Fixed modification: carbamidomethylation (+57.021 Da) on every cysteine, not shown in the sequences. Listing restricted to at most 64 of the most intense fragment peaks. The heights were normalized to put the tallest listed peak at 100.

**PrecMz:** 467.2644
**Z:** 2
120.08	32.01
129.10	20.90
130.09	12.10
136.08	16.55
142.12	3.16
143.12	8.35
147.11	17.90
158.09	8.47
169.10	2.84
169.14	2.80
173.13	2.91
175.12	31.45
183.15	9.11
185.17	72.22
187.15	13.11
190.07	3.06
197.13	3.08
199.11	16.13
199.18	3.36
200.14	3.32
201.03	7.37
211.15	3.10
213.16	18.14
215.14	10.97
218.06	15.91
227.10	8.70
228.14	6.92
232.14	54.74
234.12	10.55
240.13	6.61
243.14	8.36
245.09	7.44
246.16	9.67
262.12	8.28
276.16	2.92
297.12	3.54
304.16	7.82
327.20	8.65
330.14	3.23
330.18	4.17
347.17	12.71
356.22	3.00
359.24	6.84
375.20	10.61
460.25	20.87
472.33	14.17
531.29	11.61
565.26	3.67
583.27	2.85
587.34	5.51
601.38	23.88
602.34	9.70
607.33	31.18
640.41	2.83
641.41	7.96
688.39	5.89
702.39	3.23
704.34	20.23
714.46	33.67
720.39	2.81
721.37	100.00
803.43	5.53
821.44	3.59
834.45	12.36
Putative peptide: VINFIN(deam)GR [99%]
Modifications: deamidation on N6
Chemical formula: C42H68N12O12
Calculated mass: 932.5080 Da
Precursor mass error: +6.7 ppm
Cleavages seen: 7 of 7
Identified fragments: 175.12 is y1, 232.14 is y2, 347.17 is y3, 460.25 is y4, 607.33 is y5, 304.16 is y5(2+), 721.37 is y6, 834.45 is y7, 213.16 is b2, 327.20 is b3, 702.39 is b6, 158.09 is y1-17, 330.14 is y3-17, 704.34 is y6-17, 185.17 is a2, 200.14 is internal IN-28, 228.14 is internal IN, 234.12 is internal NF-28, 262.12 is internal NF, 375.20 is internal INF, 120.08 is imm(F)

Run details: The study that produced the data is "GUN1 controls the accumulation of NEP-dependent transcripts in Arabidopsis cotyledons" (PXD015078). Sample: Arabidopsis thaliana. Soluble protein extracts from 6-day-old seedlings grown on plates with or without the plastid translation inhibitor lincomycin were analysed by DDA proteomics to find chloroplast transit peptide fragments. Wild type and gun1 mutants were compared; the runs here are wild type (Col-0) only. Conditions of this sample: strain: Col-0; genotype: wild type; material: seedlings (cotyledons); treatment: lincomycin; time: 6 days after sowing; extract: soluble protein fraction. Digestion enzyme: trypsin. Source instrument: Q Exactive.